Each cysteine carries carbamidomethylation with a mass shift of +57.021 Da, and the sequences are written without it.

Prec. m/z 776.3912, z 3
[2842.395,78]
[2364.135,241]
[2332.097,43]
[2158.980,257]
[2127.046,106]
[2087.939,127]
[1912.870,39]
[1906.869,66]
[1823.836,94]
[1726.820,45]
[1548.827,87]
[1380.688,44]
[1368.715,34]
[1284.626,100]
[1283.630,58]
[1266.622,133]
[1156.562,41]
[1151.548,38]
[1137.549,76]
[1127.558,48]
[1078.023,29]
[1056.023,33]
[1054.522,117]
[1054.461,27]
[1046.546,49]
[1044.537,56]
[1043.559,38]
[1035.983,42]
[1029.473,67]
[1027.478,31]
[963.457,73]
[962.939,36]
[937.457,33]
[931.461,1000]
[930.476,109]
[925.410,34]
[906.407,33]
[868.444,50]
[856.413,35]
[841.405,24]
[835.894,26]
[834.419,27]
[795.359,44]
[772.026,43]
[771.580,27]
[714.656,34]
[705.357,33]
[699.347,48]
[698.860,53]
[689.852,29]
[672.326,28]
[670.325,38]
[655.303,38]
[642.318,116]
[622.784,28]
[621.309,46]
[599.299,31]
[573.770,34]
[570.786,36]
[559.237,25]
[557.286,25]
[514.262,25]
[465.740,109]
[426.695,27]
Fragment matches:
705.357 → y6
931.461 → y8 +PQ[Deamidated]
1044.537 → y9 +L
2127.046 → y18
868.444 → b8
1054.522 → b9 +W
1283.630 → b11 +TQ
642.318 → b11++
698.860 → b12++ +L
514.262 → y9-NH3++
1137.549 → b10-H2O
689.852 → b12-H2O++
670.325 → PQ[Deamidated]CVAI internal
Call: SITCIHGVWTQLPQ[Deamidated]CVAIDK, leaning
Neutral mass: 2326.152 Da

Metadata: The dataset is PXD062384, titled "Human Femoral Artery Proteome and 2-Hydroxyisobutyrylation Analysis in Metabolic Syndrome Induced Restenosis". Organism of origin: Homo sapiens. Tissue ground in liquid nitrogen, lysed in Triton X-100 buffer with protease inhibitors, acetone precipitated, trypsin digested, reduced and alkylated, desalted on Strata X SPE; Khib peptide enrichment for the modification analysis; timsTOF Pro LC-MS/MS. Protein cleavage by trypsin. The spectra were recorded on timsTOF Pro. Fragment m/z values are singly charged equivalents where a charge could be assigned, and as recorded otherwise.